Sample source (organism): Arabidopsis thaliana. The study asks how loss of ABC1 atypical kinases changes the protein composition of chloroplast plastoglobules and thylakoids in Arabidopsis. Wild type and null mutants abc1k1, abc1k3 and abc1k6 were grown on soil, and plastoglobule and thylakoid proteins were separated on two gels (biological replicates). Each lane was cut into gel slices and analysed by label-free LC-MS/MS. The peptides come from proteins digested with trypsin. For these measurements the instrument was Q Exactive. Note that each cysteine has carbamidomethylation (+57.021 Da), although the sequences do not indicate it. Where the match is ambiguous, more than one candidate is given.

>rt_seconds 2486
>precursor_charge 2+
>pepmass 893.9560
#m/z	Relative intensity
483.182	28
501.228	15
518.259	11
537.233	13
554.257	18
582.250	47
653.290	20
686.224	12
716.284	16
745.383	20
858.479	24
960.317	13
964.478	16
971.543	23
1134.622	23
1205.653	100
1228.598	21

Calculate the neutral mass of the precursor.
With 1.00728 as the proton mass, (m/z − 1.00728) × 2 = 1785.897 Da.

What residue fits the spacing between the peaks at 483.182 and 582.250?
For a gap of 99.068, the match is valine (V), with residue mass 99.068.

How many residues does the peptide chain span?
A total of 15 residues.

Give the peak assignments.
  518.259 y4
  745.383 y6 +NL
  858.479 y7 +L
  971.543 y8 +I
  1134.622 y9 +Y
  1205.653 y10 +A
  483.182 b4
  582.250 b5 +V
  653.290 b6 +A
  501.228 y4-NH3
  554.257 a5

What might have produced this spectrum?
(-17.03)-QEQNVAYILNLQQDK 99%

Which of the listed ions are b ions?
b4, b5 and b6.